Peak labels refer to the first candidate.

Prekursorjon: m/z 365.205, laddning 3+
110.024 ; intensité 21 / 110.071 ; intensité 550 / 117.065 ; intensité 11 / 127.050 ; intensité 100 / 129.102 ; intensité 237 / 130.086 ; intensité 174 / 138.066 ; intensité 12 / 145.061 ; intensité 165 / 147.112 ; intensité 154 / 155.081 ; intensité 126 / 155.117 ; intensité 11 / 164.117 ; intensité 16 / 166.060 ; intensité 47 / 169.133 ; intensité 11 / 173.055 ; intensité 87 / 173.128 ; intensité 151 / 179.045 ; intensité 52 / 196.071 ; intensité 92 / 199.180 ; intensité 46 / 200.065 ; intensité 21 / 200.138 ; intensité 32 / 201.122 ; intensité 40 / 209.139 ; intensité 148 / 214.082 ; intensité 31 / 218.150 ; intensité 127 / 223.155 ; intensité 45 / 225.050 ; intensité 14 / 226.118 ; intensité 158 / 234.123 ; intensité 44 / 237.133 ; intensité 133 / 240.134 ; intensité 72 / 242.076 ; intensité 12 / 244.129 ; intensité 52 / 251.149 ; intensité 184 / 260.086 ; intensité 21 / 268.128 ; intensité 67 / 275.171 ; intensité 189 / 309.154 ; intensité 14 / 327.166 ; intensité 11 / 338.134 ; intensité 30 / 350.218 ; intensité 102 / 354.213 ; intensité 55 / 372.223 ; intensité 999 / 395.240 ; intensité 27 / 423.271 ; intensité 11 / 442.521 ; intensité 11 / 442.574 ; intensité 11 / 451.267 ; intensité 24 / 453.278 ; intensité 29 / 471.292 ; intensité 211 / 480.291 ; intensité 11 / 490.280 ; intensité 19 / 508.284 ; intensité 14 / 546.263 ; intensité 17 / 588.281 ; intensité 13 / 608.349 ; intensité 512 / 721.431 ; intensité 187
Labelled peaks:
147.112	y(1) +K
218.150	y(2) +A
275.171	y(3) +G
372.223	y(4) +P
471.292	y(5) +V
608.349	y(6) +H
721.431	y(7) +L
173.055	b(2) +DG
260.086	b(3) +S
129.102	y(1)-18
130.086	y(1)-17
200.138	y(2)-18
201.122	y(2)-17
354.213	y(4)-18
242.076	b(3)-18
145.061	a(2)
155.081	PG internal
209.139	HV-28 internal
223.155	LH-28 internal
226.118	PGA internal
237.133	HV internal
251.149	LH internal
350.218	LHV internal
451.267	SLLH internal
110.071	imm H
ID: DGSLLHVPGAK
Confidence: high
Chemical formula: C48H80N14O15
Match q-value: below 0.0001
Protein: Glutamate dehydrogenase (HMPREF9195_02299, A0AA87NKC4)
Location: 271-281
Measured neutral mass: 1092.593 Da
Order taken from the database: D1-G2

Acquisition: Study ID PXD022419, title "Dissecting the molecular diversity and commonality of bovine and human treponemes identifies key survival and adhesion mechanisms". Recorded for this sample: material: cell pellet. Digest: trypsin. Mass spectrometer used: Q Exactive.